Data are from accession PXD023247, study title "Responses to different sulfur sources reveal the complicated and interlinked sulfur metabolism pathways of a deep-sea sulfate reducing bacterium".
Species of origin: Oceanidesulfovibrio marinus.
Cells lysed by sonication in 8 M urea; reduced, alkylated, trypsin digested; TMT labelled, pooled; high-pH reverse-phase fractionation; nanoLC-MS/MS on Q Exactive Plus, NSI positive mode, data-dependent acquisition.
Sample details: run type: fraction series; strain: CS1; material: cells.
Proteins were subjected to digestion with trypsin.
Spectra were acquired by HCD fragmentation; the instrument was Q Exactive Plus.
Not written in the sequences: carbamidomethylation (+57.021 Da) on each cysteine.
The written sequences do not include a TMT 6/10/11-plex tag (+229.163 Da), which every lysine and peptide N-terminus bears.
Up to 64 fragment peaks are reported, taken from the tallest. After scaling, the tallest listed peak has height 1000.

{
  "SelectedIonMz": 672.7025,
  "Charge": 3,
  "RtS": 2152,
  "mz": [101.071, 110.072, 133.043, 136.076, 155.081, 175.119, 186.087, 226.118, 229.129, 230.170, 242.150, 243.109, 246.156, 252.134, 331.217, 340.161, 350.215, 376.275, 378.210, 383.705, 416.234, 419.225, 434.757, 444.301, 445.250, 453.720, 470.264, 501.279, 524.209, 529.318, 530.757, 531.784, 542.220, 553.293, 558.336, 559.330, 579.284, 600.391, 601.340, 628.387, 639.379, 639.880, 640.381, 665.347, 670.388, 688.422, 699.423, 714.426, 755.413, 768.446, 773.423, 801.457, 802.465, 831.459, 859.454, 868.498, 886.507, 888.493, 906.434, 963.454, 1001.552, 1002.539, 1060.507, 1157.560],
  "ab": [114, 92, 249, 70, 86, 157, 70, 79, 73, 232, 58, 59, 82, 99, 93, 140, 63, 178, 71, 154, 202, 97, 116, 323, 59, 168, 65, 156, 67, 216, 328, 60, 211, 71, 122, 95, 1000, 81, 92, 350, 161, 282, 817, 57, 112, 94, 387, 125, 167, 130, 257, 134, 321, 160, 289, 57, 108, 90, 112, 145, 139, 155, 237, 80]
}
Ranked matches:
1. LEEATIQNSSGVLQAAR (0.99)
Molecular formula: C82[13C]4H147N24[15N]O30; Monoisotopic mass: 2015.0850 Da; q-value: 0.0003; Neutral mass: 2015.086 Da
Annotation: y1+ +R = 175.119, y2+ +A = 246.156, y4+ +QA = 445.250, y5+ +L = 558.336, y7+ +GV = 714.426, y8+ +S = 801.457, y9+ +S = 888.493, y10+ +N = 1002.539, b3+ +LEE = 601.340, b5+ +AT = 773.423, b6+ +I = 886.507, y2-NH3+ = 229.129, y6-NH3+ = 640.381, b5-H2O+ = 755.413, b6-H2O+ = 868.498, a2+ = 444.301, Imm-Q = 101.071, whole tag = 230.170